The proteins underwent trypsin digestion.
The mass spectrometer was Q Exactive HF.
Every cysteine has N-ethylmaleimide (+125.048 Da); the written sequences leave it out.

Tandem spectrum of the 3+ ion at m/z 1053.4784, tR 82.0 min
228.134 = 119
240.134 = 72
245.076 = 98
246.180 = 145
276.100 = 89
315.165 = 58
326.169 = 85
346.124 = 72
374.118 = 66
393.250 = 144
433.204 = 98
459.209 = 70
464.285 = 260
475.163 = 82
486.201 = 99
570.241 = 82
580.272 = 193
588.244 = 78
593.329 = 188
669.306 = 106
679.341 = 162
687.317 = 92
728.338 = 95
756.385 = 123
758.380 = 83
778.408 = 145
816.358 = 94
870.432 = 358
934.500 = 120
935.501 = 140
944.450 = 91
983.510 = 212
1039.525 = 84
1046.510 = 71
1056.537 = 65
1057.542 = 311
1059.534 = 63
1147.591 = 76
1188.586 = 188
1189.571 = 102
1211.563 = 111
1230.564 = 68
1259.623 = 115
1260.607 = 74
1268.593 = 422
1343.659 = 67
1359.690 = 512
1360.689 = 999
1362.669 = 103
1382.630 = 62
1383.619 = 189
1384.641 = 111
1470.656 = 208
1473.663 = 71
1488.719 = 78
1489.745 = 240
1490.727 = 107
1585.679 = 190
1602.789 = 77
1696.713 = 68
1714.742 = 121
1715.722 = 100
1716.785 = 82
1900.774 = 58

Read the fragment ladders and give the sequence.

The precursor sits at m/z 1053.4784 with charge 3+, so the neutral mass is 3157.413 Da.

Take water plus a proton (19.018) as the start and read the y series from the C-terminus:
y2 246.180: +227.162 = a gap (could be K + V, in either order)
y3 393.250: +147.070 = F
y4 464.285: +71.035 = A
y5 593.329: +129.044 = E
y6 756.385: +163.056 = Y
y7 870.432: +114.047 = N
y8 983.510: +113.078 = L/I
y9 1211.563: +228.053 = C(+125.05)
y10 1268.593: +57.030 = G
y11 1383.619: +115.026 = perhaps D
y12 1470.656: +87.037 = S
y13 1585.679: +115.023 = D
End of the y ladder to MH+: 1572.74 = a gap that this step does not resolve

Stepping through the b ions from the N-terminus, beginning from a proton (1.007):
b(n) 459.209: +458.202 = a gap that this step does not resolve
b(n) 588.244: +129.035 = E
b(n) 687.317: +99.073 = V
b(n) 816.358: +129.041 = E
b(n) 944.450: +128.092 = K
b(n) 1057.542: +113.092 = L/I
b(n) 1188.586: +131.044 = M
b(n) 1259.623: +71.037 = A

The complement of y 1585.679 lies 314.13 from b 1259.623: a gap (could be Q + W, in either order)

So far the sequence reads (458.202 Da)EVEKLMA(314.13 Da)DS(115.026 Da)GCLNYEAF(227.162 Da), with masses in place of the unread parts. Read L as L or I.

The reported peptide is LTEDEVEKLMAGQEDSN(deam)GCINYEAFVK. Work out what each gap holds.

- LTED: calculated 458.201, observed 458.202
- GQE: calculated 314.123, observed 314.13
- N(deam): calculated 115.027, observed 115.026
- VK: calculated 227.163, observed 227.162
Its calculated mass is 3157.411 Da, and the precursor gives 3157.413.

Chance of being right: 98%
Matched peaks:
  228.134 internal IN
  245.076 internal ED
  246.180 y2
  326.169 b3-H2O
  346.124 internal TED
  374.118 internal EDE
  393.250 y3
  459.209 b4
  464.285 y4
  475.163 internal TEDE
  570.241 b5-H2O
  588.244 b5
  593.329 y5
  669.306 b6-H2O
  687.317 b6
  756.385 y6
  816.358 b7
  870.432 y7
  944.450 b8
  983.510 y8
  1039.525 b9-H2O
  1057.542 b9
  1188.586 b10
  1211.563 y9
  1259.623 b11
  1268.593 y10
  1383.619 y11
  1470.656 y12
  1585.679 y13
  1696.713 y14-H2O
  1714.742 y14